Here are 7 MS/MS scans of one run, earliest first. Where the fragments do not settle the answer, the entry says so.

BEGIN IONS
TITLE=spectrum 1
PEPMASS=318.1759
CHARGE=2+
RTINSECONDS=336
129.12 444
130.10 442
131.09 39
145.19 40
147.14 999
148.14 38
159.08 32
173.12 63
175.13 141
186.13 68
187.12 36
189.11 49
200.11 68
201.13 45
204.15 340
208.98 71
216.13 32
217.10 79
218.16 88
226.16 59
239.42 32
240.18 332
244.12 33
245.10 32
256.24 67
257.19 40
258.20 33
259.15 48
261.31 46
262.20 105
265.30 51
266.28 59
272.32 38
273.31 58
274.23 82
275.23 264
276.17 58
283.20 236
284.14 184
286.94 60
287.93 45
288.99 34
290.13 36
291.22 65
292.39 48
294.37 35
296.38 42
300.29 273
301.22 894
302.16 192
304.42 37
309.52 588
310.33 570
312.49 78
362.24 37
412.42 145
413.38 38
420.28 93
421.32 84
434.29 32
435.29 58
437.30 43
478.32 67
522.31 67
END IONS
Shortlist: no confident match
Precursor neutral mass: 634.337 Da

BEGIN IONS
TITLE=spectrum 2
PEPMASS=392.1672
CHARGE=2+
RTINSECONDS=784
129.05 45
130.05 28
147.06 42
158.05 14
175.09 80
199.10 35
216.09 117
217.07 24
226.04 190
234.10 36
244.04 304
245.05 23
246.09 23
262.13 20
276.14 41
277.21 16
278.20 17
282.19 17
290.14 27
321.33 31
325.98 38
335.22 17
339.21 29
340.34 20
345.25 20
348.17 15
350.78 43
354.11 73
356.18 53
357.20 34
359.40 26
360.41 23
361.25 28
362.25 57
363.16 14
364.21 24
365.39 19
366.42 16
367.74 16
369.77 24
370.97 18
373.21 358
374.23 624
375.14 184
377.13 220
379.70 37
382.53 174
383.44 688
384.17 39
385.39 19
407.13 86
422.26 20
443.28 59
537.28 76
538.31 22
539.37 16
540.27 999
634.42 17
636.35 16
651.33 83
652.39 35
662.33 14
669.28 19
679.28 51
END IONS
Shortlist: {"EGGYSDR": "tentative"}
Precursor neutral mass: 782.320 Da
Fragment matches:
y1+: 175.09
a3+: 216.09
b3-H2O+: 226.04
b3+: 244.04
y2+: 290.14
y3+: 377.13
parent-H2O++: 383.44
b4+: 407.13
y4+: 540.27

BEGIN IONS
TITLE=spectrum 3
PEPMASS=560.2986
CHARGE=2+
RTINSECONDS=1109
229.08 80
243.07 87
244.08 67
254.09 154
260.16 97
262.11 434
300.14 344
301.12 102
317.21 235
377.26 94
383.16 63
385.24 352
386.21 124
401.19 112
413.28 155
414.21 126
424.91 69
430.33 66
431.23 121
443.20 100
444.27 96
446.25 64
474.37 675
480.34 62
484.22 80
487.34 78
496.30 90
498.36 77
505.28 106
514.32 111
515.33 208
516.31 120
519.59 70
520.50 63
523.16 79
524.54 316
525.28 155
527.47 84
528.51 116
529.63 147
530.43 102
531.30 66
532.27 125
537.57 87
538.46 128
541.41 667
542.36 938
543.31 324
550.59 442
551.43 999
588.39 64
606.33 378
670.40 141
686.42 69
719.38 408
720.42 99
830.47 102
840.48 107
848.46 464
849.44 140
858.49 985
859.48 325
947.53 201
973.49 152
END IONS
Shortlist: {"ATVEITKDDK": "confident"}
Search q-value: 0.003 | Precursor neutral mass: 1118.583 Da | Order not fixed by the main ion series: A1-T2
Fragment matches:
b3-H2O+: 254.09
y2+: 262.11
y3+: 377.26
b4-H2O+: 383.16
b4+: 401.19
y7++: 424.91
y8++: 474.37
b5-H2O+: 496.30
y4+: 505.28
b5+: 514.32
parent-H2O++: 551.43
y5-H2O+: 588.39
y5+: 606.33
y6+: 719.38
y6+ M+1: 720.42
y7-H2O+ or a8+: 830.47
b8-H2O+: 840.48
y7+: 848.46
y7+ M+1: 849.44
b8+: 858.49
b8+ M+1: 859.48
y8+: 947.53
b9+: 973.49

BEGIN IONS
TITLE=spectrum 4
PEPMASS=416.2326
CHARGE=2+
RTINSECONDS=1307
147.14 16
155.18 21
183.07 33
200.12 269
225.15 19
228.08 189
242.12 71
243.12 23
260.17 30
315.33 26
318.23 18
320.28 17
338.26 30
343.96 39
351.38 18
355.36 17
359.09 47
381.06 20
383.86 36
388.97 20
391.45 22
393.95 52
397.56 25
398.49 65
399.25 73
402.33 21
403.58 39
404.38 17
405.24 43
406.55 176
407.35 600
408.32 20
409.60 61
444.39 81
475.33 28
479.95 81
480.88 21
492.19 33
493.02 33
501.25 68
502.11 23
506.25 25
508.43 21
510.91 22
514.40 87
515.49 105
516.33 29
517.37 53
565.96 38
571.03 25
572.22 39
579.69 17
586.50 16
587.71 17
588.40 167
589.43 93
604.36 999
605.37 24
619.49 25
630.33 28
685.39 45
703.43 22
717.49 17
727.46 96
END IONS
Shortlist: {"NLSQEIK": "leaning", "QVSDAAIK": "doubtful"}
The evidence is split between these peptides.
Precursor neutral mass: 830.451 Da
Fragment matches, taking the likeliest candidate:
y1+: 147.14
a2+: 200.12
b2+: 228.08
y2+: 260.17
b3+: 315.33
parent-H2O++: 407.35
y4+: 517.37
b5+: 572.22
y5+: 604.36
y5+ M+1: 605.37
b6+: 685.39

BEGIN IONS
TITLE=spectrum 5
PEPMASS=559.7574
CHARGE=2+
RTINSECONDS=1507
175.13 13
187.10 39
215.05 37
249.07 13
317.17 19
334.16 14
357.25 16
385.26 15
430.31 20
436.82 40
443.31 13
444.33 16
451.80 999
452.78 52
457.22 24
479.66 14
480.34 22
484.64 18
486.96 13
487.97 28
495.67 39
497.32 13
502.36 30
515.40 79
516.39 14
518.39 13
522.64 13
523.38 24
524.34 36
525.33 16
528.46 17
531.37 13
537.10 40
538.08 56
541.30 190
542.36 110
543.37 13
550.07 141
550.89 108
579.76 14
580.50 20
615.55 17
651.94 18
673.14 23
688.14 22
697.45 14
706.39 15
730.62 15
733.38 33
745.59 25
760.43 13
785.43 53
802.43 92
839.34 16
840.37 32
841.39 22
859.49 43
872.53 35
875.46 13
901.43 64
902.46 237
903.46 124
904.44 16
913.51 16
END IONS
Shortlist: no reliable match
Precursor neutral mass: 1117.500 Da

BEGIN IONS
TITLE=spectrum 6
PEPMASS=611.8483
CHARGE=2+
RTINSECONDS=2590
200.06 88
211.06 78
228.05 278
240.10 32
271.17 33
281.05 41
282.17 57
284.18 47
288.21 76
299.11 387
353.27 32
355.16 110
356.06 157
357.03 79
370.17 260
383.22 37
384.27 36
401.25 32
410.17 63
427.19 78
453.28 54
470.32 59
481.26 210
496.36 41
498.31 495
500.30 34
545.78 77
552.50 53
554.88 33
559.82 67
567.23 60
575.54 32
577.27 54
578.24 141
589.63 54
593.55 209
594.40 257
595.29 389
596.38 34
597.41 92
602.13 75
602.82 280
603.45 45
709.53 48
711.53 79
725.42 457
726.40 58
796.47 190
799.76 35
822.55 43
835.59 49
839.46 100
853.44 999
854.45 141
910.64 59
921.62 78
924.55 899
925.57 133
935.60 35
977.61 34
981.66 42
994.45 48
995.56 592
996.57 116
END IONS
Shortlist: no peptide assigned
Precursor neutral mass: 1221.682 Da

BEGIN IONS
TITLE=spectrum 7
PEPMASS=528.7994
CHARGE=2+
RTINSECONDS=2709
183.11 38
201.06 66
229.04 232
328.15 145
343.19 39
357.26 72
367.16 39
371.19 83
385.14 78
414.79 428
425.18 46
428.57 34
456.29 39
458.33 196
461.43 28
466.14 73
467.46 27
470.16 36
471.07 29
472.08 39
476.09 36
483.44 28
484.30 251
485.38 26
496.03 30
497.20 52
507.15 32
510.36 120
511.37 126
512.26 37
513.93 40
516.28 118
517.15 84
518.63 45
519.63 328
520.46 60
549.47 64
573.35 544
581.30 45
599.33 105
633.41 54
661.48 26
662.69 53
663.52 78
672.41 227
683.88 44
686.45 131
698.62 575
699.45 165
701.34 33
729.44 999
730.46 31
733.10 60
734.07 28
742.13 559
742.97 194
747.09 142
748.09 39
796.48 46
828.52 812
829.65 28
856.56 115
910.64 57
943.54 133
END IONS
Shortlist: {"IDVGVDPTLK": "confident"}
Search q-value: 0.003 | Precursor neutral mass: 1055.584 Da | Order not fixed by the main ion series: P7-L9
Fragment matches:
a2+: 201.06
b2+: 229.04
b3+: 328.15
y3-H2O+: 343.19
a4+: 357.26
b4-H2O+: 367.16
b4+: 385.14
y8++: 414.79
a5+: 456.29
y4+: 458.33
b5+: 484.30
b5+ M+1: 485.38
parent-H2O++: 519.63
y5+: 573.35
b6-H2O+: 581.30
b6+: 599.33
y6+: 672.41
y7+: 729.44
y7+ M+1: 730.46
y8+: 828.52
y8+ M+1: 829.65
b9+: 910.64
y9+: 943.54

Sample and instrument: Conditions of this sample: medium: YCFA medium. Digestion: trypsin. MS2 fragmentation method: CID. Low-resolution MS/MS; allow 0.5 m/z on fragment masses.